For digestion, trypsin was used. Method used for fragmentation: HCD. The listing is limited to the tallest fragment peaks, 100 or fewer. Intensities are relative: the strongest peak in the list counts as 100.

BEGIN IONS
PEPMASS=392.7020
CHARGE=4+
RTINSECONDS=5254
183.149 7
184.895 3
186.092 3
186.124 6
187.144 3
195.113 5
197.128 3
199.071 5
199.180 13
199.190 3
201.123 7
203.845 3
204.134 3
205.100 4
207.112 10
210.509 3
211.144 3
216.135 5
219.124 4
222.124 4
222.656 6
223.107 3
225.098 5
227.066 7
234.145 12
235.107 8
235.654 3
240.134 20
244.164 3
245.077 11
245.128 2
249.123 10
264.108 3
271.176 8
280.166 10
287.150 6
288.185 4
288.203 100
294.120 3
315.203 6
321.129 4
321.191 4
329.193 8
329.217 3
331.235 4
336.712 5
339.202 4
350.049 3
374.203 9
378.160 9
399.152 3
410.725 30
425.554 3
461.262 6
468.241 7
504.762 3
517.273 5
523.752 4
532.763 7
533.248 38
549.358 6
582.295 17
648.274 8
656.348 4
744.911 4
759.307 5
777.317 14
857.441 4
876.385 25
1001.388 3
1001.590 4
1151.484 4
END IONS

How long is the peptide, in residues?
Number of residues: 12.

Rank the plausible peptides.
FEKVEDFRNDIR
Reliability: near certain, 99%

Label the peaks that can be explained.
{"a2": 249.12, "y2-NH3": 271.18, "y2": 288.20, "y6++": 410.73, "y7++": 468.24, "y4": 517.27, "y8-H2O++": 523.75, "y8++": 532.76, "int(DFRN)": 533.25, "y9++": 582.30, "y5-NH3": 656.35}

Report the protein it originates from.
Trigger factor (tig, Q8KB57), residues 255 to 266.